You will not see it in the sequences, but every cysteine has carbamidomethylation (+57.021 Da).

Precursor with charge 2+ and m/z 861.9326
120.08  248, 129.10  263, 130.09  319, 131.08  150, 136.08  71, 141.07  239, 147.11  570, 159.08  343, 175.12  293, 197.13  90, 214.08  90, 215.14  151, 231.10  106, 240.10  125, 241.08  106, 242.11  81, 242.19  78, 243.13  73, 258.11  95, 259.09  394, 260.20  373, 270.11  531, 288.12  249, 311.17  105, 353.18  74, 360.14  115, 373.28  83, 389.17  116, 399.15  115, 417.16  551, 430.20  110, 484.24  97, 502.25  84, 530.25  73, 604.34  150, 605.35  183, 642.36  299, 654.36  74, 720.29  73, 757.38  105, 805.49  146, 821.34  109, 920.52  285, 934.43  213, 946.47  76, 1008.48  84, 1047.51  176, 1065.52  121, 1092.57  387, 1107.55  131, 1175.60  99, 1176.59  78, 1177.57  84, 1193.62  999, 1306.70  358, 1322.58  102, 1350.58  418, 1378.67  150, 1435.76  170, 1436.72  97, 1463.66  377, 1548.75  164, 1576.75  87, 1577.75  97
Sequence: GTQ(deam)EITGDDRFELIK
Certainty: very high, 99%
Modified residues: deamidation on Q3
Formula: C74H119N19O28
Matched intensity: 72%
Protein: Titin (TTN, Q8WZ42)
Protein's organism: Homo sapiens
Measured neutral mass: 1721.851 Da
Peak identities: imm. F = 120.08, y_1-H2O+ = 129.10, y_1-NH3+ = 130.09, a_2+ = 131.08, b_2-H2O+ = 141.07, y_1+ = 147.11, b_2+ = 159.08, int IT-H2O = 197.13, int IT = 215.14, int TQ(deam) = 231.10, int Q(deam)E-H2O = 241.08, y_2-H2O+ = 242.19, int EI = 243.13, int Q(deam)E = 259.09, y_2+ = 260.20, b_3-H2O+ = 270.11, b_3+ = 288.12, int TQ(deam)E = 360.14, y_3+ = 373.28, a_4+ = 389.17, b_4-H2O+ = 399.15, b_4+ = 417.16, a_5+ = 502.25, b_5+ = 530.25, y_6+ = 805.49, y_7+ = 920.52, y_9+ = 1092.57, y_10-H2O+ = 1175.60, y_10-NH3+ = 1176.59, y_10+ = 1193.62, y_11+ = 1306.70, a_12+ = 1322.58, b_12+ = 1350.58, b_13+ = 1463.66, a_14+ = 1548.75, b_14+ = 1576.75, b_14+ 13C = 1577.75

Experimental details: Species sampled: Homo sapiens. Conditions of this sample: clinical group: histologically normal; time: adult; material: heart; extract: basic reversed-phase peptide fractionation; method: basic reversed-phase fractionation, LTQ Orbitrap Elite; fraction: 19. Proteins were digested with trypsin. Fragmentation used: HCD.